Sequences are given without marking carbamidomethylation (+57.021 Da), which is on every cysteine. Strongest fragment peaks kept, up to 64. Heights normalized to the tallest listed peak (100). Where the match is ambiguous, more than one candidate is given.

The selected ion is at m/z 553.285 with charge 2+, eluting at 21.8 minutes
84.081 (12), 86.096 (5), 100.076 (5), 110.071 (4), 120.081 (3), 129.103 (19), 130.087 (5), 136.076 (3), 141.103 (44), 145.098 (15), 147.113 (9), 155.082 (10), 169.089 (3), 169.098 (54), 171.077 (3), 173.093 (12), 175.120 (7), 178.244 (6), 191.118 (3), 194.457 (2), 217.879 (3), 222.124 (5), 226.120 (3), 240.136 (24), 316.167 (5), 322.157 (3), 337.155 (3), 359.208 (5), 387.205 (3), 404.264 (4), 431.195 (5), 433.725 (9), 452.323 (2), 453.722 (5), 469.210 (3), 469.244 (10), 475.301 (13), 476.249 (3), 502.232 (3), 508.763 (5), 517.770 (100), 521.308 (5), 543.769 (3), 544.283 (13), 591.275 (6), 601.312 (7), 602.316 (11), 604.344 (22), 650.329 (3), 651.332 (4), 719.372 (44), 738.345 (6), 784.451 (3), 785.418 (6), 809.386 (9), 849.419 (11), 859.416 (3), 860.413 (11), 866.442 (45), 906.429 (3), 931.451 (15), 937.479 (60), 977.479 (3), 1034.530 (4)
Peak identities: y9²⁺ at 517.770, y8 at 937.479, b2 at 169.098, y7 at 866.442, a2 at 141.103, y6 at 719.372, b3 at 240.136, y5 at 604.344, y1-H2O at 129.103, int. AT-CO at 145.098, y4 at 475.301, p-H2O²⁺ at 544.283, imm. K-NH3 at 84.081, int. AT at 173.093, y7-NH3 at 849.419, int. AT-H2O at 155.082, y8²⁺ at 469.244, y7²⁺ at 433.725, y1 at 147.113, int. PAF at 316.167, int. PAFD at 431.195, a4 at 359.208, y9-H2O²⁺ at 508.763, b3-H2O at 222.124, y1-NH3 at 130.087, y9 at 1034.530, y3 at 404.264, b4 at 387.205, b5 at 502.232, imm. F at 120.081
Best match: APAFDEATRK [high, 99%]
Molecular formula: C48H76N14O16; Explained intensity: 78%; Backbone bonds with an ion: 8 of 9; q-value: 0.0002; Order taken from the database: T8-R9

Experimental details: Biological source: Prevotella intermedia ATCC 25611 = DSM 20706. Sample conditions: strain: ATCC 25611. The peptides result from digestion with trypsin. Data were collected on Orbitrap Fusion Lumos.